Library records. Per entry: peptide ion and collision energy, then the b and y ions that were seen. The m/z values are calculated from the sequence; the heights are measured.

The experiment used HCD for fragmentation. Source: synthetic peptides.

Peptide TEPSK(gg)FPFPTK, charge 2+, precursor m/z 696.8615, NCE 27
(147.113, 1)[y_1] (231.098, 8)[b_2] (345.213, 6)[y_3] (581.816, 100)[y_9^2] (589.334, 6)[y_5] (736.403, 5)[y_6]
(804.389, 1)[b_6] (978.541, 2)[y_7] (1048.510, 1)[b_8] (1065.573, 3)[y_8] (1162.625, 18)[y_9]

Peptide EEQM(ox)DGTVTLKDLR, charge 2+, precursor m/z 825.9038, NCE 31
(175.119, 11)[y_1] (259.092, 3)[b_2] (288.203, 100)[y_2] (387.151, 10)[b_3] (403.230, 20)[y_3] (501.801, 9)[y_9^2]
(531.325, 17)[y_4] (534.186, 2)[b_4] (632.832, 7)[y_11^2] (644.409, 14)[y_5] (649.213, 2)[b_5] (696.861, 16)[y_12^2]
(745.457, 39)[y_6] (761.383, 6)[y_13^2] (844.525, 23)[y_7] (945.573, 12)[y_8] (1002.594, 44)[y_9] (1117.621, 33)[y_10]
(1264.657, 13)[y_11] (1363.605, 12)[b_12]

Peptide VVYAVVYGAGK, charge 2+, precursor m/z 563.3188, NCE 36
(147.113, 6)[y_1] (199.144, 66)[b_2] (204.134, 28)[y_2] (275.171, 22)[y_3] (332.193, 71)[y_4] (362.207, 19)[b_3]
(433.245, 20)[b_4] (495.256, 100)[y_5] (532.313, 3)[b_5] (594.325, 64)[y_6] (693.393, 51)[y_7] (764.430, 44)[y_8]
(927.493, 58)[y_9] (1026.562, 4)[y_10]

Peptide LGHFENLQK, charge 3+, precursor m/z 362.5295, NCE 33
(147.113, 100)[y_1] (171.113, 7)[b_2] (275.171, 23)[y_2] (308.172, 69)[b_3] (388.255, 19)[y_3] (455.240, 14)[b_4]
(458.238, 15)[y_7^2] (486.749, 11)[y_8^2] (502.298, 19)[y_4] (584.283, 24)[b_5] (631.341, 15)[y_5] (698.326, 47)[b_6]
(778.409, 36)[y_6]

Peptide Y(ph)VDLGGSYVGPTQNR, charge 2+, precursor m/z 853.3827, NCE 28
(175.119, 8)[y_1] (289.162, 4)[y_2] (343.105, 43)[b_2] (458.132, 38)[b_3] (571.216, 4)[b_4] (615.321, 23)[y_5]
(672.342, 100)[y_6] (771.411, 28)[y_7] (934.474, 20)[y_8] (1021.506, 12)[y_9] (1034.423, 3)[b_9] (1078.528, 28)[y_10]
(1135.549, 72)[y_11] (1248.633, 10)[y_12] (1363.660, 9)[y_13]

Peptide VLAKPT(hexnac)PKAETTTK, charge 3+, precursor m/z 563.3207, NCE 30
(147.113, 14)[y_1] (213.160, 100)[b_2] (248.160, 18)[y_2] (284.197, 48)[b_3] (349.208, 10)[y_3] (412.292, 23)[b_4]
(438.245, 11)[y_8^2] (450.256, 22)[y_4] (579.298, 15)[y_5] (638.835, 5)[y_10^2] (650.336, 39)[y_6] (670.377, 4)[b_11^2]
(738.401, 21)[y_12^2] (875.483, 50)[y_8] (1238.699, 5)[b_10]

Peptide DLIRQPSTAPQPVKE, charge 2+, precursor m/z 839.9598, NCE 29
(148.060, 4)[y_1] (229.118, 13)[b_2] (276.155, 83)[y_2] (472.277, 91)[y_4] (498.303, 17)[b_4] (604.325, 13)[b_11^2]
(626.362, 13)[b_5] (652.852, 13)[b_12^2] (697.388, 35)[y_6] (702.386, 4)[b_13^2] (768.425, 9)[y_7] (782.446, 26)[y_14^2]
(810.447, 4)[b_7] (911.495, 13)[b_8] (982.532, 83)[b_9] (1053.557, 9)[y_10] (1207.643, 100)[b_11] (1403.764, 17)[b_13]

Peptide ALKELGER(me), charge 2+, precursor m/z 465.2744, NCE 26
(185.128, 11)[b_2] (189.135, 8)[y_1] (313.223, 4)[b_3] (318.177, 1)[y_2] (373.214, 100)[y_6^2] (375.199, 19)[y_3]
(429.756, 25)[y_7^2] (442.266, 16)[b_4] (488.283, 37)[y_4] (555.350, 6)[b_5] (617.325, 72)[y_5] (741.414, 2)[b_7]
(745.420, 43)[y_6]